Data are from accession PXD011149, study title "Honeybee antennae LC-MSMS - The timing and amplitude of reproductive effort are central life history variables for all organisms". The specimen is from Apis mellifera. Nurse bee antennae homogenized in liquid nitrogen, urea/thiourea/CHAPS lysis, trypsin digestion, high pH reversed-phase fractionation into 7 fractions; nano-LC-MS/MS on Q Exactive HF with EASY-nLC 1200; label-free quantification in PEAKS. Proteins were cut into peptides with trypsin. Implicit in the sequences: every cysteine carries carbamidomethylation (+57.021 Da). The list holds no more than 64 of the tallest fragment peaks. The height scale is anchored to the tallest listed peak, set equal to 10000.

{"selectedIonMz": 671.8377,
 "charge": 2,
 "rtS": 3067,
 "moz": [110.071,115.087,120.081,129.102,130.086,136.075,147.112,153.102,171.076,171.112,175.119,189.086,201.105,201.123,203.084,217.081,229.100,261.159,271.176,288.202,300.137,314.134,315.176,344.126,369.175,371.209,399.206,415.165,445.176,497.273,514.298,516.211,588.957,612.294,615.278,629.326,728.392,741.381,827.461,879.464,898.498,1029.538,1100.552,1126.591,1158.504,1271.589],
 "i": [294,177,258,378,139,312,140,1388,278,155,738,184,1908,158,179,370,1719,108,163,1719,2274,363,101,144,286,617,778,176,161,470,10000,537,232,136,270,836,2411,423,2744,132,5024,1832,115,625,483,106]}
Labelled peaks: 171.112 internal-AV | 175.119 y1+ | 189.086 a2+ | 201.105 internal-PM-CO | 203.084 internal-MA | 217.081 b2+ | 229.100 internal-PM | 271.176 y2-NH3+ | 288.202 y2+ | 300.137 internal-PMA | 314.134 b3+ | 344.126 internal-DPM | 399.206 internal-PMAV | 415.165 internal-DPMA | 445.176 b4+ | 497.273 y4-NH3+ | 514.298 y4+ | 516.211 b5+ | 612.294 y5-NH3+ | 615.278 b6+ | 629.326 y5+ | 728.392 y6+ | 827.461 y7+ | 898.498 y8+ | 1029.538 y9+ | 1126.591 y10+
Hits:
#1 TDPMAVVDPELR (confident)
Elemental formula: C57H95N15O20S
Monoisotopic mass: 1341.6599 Da
Precursor mass error: +0.7 ppm
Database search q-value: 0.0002
Taxon: Apis mellifera